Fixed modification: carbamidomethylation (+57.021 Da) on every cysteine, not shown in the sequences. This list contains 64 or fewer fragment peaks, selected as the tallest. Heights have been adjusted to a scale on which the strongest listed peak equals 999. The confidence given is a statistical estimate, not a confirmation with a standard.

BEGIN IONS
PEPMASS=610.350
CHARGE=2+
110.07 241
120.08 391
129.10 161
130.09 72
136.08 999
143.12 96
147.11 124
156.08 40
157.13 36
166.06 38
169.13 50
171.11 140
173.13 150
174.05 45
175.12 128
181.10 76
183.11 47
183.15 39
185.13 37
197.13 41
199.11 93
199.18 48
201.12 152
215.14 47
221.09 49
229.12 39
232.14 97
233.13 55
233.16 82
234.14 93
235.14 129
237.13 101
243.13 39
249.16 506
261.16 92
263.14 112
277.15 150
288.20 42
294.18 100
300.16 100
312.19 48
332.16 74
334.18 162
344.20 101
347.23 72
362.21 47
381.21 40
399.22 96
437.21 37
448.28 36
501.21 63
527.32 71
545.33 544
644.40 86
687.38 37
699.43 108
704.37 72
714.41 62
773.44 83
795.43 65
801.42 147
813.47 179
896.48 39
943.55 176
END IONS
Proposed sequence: LYGLEVPTISK
Confidence: secure
PTMs: none
Chemical formula: C57H94N12O17
Explained intensity: 62%
Bond coverage: 9 of 10
Precursor neutral mass: 1218.685 Da
Order taken from the database: L1-Y2
Ion assignments: 136.08 [imm Y], 545.33 [y5], 249.16 [a2], 943.55 [y9], 334.18 [b3], 129.10 [y1-H2O], 201.12 [int IS], 277.15 [b2], 173.13 [int IS-CO], 171.11 [int GL], 147.11 [y1], 294.18 [int PTI-H2O], 300.16 [int GLE], 399.22 [int GLEV], 143.12 [int GL-CO], 199.11 [int PT], 234.14 [y2], 644.40 [y6], 773.44 [y7], 181.10 [int PT-H2O], 347.23 [y3], 130.09 [y1-NH3], 527.32 [y5-H2O], 169.13 [int VP-CO], 221.09 [int YG], 312.19 [int PTI], 183.11 [int IS-H2O], 215.14 [int TI], 197.13 [int VP], 243.13 [int LE], 229.12 [int EV], 448.28 [y4]

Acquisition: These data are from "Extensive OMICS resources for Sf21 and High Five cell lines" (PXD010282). Species listed for the study: Spodoptera frugiperda and Trichoplusia ni. Sample conditions: strain: Sf21; material: cells; extract: tryptic peptides, high pH reversed-phase prefractionated; method: MaxQuant Andromeda peak list, HCD FTMS. Proteins were cut into peptides with trypsin. Multiply charged fragments may be listed at their singly charged m/z, since the data were charge-deconvoluted.